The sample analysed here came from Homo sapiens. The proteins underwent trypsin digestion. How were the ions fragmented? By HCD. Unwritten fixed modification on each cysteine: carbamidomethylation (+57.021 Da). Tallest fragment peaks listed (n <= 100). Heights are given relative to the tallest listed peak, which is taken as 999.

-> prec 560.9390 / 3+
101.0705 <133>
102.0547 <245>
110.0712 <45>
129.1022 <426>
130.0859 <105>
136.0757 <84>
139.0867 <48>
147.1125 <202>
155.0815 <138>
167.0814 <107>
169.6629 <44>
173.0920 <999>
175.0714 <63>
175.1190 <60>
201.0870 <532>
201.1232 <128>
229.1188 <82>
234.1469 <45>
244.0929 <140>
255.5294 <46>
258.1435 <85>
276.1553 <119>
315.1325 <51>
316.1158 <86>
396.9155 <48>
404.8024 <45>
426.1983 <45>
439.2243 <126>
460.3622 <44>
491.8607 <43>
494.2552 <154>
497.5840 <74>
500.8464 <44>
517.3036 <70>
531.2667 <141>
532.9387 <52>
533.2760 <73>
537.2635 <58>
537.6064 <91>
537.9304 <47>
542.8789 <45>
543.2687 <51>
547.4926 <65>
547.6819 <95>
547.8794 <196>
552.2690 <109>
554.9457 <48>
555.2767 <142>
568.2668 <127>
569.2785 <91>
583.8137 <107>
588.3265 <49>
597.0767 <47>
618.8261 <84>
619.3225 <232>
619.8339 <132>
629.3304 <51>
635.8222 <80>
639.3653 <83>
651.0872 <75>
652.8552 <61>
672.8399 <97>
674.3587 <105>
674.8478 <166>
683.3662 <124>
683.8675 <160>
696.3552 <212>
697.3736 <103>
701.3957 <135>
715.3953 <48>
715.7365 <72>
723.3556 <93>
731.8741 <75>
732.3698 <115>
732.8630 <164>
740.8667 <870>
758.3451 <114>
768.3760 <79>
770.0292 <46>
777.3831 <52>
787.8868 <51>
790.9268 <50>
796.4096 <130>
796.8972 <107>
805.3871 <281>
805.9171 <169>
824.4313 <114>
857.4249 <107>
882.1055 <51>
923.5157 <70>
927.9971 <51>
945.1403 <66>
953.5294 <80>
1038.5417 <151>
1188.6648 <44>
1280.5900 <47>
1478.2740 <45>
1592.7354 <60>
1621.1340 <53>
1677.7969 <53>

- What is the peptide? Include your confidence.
  * AEN[Deamidated]QAKDVQKEYEK: 0.85
* AENQ[Deamidated]AKDVQKEYEK: 0.10

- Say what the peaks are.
    101.0705 Imm-Q
  102.0547 Imm-E
  129.1022 y1-H2O+
  130.0859 y1-NH3+
  136.0757 Imm-Y
  147.1125 y1+
  173.0920 a2+
  201.0870 b2+
  244.0929 internal-N[Deamidated]Q
  258.1435 y2-H2O+
  276.1553 y2+
  315.1325 internal-N[Deamidated]QA
  316.1158 b3+
  439.2243 y3+
  537.2635 y13+++
  554.9457 precursor-H2O+++
  568.2668 y4+
  583.8137 y9++
  619.3225 y10++
  674.3587 y11-H2O++
  674.8478 y11-NH3++
  683.3662 y11++
  683.8675 y11++ iso1
  696.3552 y5+
  731.8741 y12-H2O++
  732.3698 y12-H2O++ iso1
  740.8667 y12++
  758.3451 b7+
  805.3871 y13++
  824.4313 y6+
  1592.7354 y13-NH3+